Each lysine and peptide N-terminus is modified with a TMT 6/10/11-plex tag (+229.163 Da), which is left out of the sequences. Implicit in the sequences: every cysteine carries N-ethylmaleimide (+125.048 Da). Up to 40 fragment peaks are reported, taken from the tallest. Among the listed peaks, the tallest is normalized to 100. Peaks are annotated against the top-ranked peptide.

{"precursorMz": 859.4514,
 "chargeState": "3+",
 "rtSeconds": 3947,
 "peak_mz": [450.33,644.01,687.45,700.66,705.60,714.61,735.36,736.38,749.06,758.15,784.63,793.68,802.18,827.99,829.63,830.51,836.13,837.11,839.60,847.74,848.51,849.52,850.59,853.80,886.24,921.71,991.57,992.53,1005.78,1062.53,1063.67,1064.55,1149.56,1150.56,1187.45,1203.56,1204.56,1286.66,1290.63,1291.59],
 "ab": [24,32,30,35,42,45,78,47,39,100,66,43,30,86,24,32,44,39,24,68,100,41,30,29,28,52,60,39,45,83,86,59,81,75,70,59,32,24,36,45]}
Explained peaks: y3 450.33; y9 991.57; y10 1062.53; y11 1149.56; y12 1286.66; y12++ 644.01; y13++ 687.45; b6 848.51; b9 1203.56; b10 1290.63; b11++ 714.61; b12++ 758.15; b13++ 793.68; b15++ 886.24; y6 or b5 735.36; y17++ or b16++ 921.71; prec-H2O+++ 853.80; b6 13C 849.52; y9 13C 992.53; y11 13C 1150.56; b9 13C 1204.56
Peptide call: FGSLTLPEESHSAQGASVVFQR
Match probability: 0.90
Also possible: none found
Mods: only the fixed ones
Theoretical neutral mass: 2575.3234 Da
Matched intensity: 54%
Bonds covered: 8 of 21
Species: Mus musculus

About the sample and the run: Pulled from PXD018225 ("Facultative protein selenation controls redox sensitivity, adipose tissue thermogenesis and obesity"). The sample was prepared from Mus musculus. Protease: trypsin. Acquisition details: instrument LTQ Orbitrap Velos, fragmentation CID. MS2 resolution: low (0.5 m/z tolerance).